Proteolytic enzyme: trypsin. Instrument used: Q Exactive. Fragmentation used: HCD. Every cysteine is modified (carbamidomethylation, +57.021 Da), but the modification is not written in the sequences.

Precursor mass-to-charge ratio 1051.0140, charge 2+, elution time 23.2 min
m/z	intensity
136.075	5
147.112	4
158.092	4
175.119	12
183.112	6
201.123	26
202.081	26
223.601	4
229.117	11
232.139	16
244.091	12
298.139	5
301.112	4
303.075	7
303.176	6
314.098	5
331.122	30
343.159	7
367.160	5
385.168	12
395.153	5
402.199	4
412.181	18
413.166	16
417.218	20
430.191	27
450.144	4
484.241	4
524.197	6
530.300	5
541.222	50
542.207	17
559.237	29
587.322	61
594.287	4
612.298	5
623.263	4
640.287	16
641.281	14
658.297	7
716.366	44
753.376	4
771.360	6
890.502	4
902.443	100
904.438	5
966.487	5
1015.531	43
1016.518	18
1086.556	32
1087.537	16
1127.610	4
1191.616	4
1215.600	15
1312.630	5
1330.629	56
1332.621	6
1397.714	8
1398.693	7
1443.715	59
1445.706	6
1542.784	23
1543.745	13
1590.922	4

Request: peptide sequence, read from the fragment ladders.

Given a precursor m/z of 1051.0140 and a charge of 2+, the neutral mass equals 2100.013 Da.

y series, reading in from the C-terminus, initial value water plus a proton (19.018):
y1 175.119: +156.101 = R
y2 232.139: +57.020 = G
y3 303.176: +71.037 = A
y4 417.218: +114.042 = N
y5 530.300: +113.082 = L/I
y6 587.322: +57.022 = G
y7 716.366: +129.044 = E
y8 902.443: +186.077 = W
y9 1015.531: +113.088 = L/I
y10 1086.556: +71.025 = A
y11 1215.600: +129.044 = E
y12 1330.629: +115.029 = perhaps D
y13 1443.715: +113.086 = L/I
y14 1542.784: +99.069 = V
Intact peptide (MH+) less the final y ion: 558.24 = an unresolved gap

Series: b; read from: N-terminus; start: a proton (1.007):
b2 229.117: +228.110 = maybe D + L/I, or E + V, or M + P; order not shown
b4 430.191: +201.074 = maybe N + S; order not shown
b5 559.237: +129.046 = E
b6 658.297: +99.060 = V

Combined: (228.110 Da)(201.074 Da)EVL(115.029 Da)EALWEGLNAGR. These steps give only the mass of each gap. Any L could be I.

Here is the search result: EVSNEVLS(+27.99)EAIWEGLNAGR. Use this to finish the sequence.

Gap 228.110 -> EV (228.111)
Gap 201.074 -> SN (201.075)
Gap 115.029 -> S(+27.99) (115.027)
Its calculated mass is 2100.012 Da, and the precursor gives 2100.013.

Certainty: strong
Peak identities: y8 (902.443), y6 (587.322), y13 (1443.715), y12 (1330.629), b5-H2O (541.222), y7 (716.366), y9 (1015.531), y10 (1086.556), int SNE (331.122), b5 (559.237), b4 (430.191), int SN (202.081), a2 (201.123), y14 (1542.784), y4 (417.218), b4-H2O (412.181), b5-NH3 (542.207), b6-H2O (640.287), y2 (232.139), b4-NH3 (413.166), y11 (1215.600), int NE (244.091), y1 (175.119), b2 (229.117), int NEV (343.159), b6 (658.297), y3 (303.176), b3-H2O (298.139), y12-H2O (1312.630), y5 (530.300), a4 (402.199), y1-NH3 (158.092), b7-H2O (753.376)